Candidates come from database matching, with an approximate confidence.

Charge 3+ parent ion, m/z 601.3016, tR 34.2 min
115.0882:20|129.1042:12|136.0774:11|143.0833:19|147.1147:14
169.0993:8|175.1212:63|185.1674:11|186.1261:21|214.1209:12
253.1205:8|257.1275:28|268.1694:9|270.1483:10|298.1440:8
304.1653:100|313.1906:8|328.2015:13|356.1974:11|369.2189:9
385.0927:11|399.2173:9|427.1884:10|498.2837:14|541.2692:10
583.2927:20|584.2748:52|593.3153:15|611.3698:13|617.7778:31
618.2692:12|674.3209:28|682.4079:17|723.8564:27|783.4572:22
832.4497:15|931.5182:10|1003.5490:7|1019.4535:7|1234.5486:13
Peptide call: AANVVLSQEENHEYAK - 0.90
Modified residues: none
Chemical formula: C77H120N22O28
Calculated monoisotopic mass: 1800.8642 Da
Error: +10.4 ppm
Share of listed intensity explained: 33%
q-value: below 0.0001
Measured neutral mass: 1800.883 Da
Residues the ladder does not order: S7-Q8, E9-A15
Fragment assignments:
115.0882:20 [a2]|129.1042:12 [y1-H2O]|136.0774:11 [imm. Y]|143.0833:19 [b2]|147.1147:14 [y1]
169.0993:8 [?]|175.1212:63 [?]|185.1674:11 [?]|186.1261:21 [?]|214.1209:12 [?]
253.1205:8 [?]|257.1275:28 [b3]|268.1694:9 [?]|270.1483:10 [?]|298.1440:8 [?]
304.1653:100 [?]|313.1906:8 [NVV internal]|328.2015:13 [a4]|356.1974:11 [b4]|369.2189:9 [?]
385.0927:11 [?]|399.2173:9 [?]|427.1884:10 [?]|498.2837:14 [?]|541.2692:10 [?]
583.2927:20 [?]|584.2748:52 [?]|593.3153:15 [?]|611.3698:13 [?]|617.7778:31 [y10++]
618.2692:12 [?]|674.3209:28 [y11++]|682.4079:17 [?]|723.8564:27 [y12++]|783.4572:22 [?]
832.4497:15 [?]|931.5182:10 [?]|1003.5490:7 [?]|1019.4535:7 [y8]|1234.5486:13 [y10]

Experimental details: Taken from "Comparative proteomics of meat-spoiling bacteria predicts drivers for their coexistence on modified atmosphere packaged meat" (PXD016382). Recorded for this sample: material: bacterial cells; medium: meat simulation medium; time: exponential growth phase. Protease: trypsin. Data were collected with HCD fragmentation on Q Exactive HF-X.